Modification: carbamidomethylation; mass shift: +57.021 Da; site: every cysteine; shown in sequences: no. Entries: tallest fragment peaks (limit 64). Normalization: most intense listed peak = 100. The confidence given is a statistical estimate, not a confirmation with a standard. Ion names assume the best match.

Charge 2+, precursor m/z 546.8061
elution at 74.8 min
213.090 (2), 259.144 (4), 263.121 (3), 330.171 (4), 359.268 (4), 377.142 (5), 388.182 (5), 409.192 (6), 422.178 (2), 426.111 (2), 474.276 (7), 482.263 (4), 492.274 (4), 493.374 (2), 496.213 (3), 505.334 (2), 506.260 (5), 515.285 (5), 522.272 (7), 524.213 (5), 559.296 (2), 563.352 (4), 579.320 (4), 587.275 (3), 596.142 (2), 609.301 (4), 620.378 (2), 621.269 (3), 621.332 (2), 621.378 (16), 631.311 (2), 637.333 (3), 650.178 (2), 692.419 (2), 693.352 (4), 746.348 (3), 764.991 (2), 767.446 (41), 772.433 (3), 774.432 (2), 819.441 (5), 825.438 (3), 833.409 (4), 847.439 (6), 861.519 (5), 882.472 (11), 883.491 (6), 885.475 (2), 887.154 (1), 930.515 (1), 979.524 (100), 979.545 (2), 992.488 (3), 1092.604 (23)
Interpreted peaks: 359.268 y3, 563.352 y5, 587.275 b6, 620.378 y6, 621.269 int(PDFGGF), 767.446 y7, 819.441 a8, 847.439 b8, 882.472 y8, 979.524 y9, 1092.604 precursor
Suggested sequence: IPDFGGFLVK
ID confidence: confident, 99%
Other contenders: none in contention
Chemical formula: C54H81N11O13 | Monoisotopic mass: 1091.6015 Da | Cleavages seen: 8 of 9 | Neutral mass: 1091.598 Da

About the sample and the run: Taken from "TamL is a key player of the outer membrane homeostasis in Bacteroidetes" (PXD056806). The sample under study is from Flavobacterium johnsoniae. Conditions of this sample: medium: CYE medium. Digestion enzyme: trypsin. Mass spectrometer: timsTOF Pro.